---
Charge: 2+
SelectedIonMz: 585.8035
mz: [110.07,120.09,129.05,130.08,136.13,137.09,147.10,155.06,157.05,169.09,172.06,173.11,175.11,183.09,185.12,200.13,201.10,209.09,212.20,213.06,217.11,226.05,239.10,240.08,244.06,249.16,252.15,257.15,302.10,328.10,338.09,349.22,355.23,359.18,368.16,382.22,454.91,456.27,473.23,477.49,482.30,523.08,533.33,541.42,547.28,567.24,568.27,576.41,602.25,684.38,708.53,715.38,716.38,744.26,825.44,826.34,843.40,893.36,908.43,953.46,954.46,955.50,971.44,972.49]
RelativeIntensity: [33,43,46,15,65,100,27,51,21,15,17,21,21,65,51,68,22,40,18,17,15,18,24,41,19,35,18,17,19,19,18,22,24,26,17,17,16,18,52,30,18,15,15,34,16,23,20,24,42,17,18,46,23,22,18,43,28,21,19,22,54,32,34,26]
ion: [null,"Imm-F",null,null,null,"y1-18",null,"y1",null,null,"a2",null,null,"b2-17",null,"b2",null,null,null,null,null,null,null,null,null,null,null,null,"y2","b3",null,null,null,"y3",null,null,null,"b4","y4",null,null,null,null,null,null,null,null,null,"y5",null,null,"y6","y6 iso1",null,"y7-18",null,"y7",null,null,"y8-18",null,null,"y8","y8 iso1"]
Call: AQQQLENGFK[Label:13C(6)15N(2)] (0.99)
Calculated monoisotopic mass: 1169.5920 Da
Mass error: +0.4 ppm
Bonds covered: 8 of 9
From protein: Cdc42-interacting protein 4 (TRIP10, Q15642)
Protein positions: 123-132
Organism: Homo sapiens

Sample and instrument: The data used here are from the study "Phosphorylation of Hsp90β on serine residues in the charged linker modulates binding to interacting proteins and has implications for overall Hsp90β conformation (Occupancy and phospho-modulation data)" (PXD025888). Sampled organism(s): Homo sapiens. The instrument in this experiment was Orbitrap Fusion. Low-resolution MS/MS; allow 0.5 m/z on fragment masses.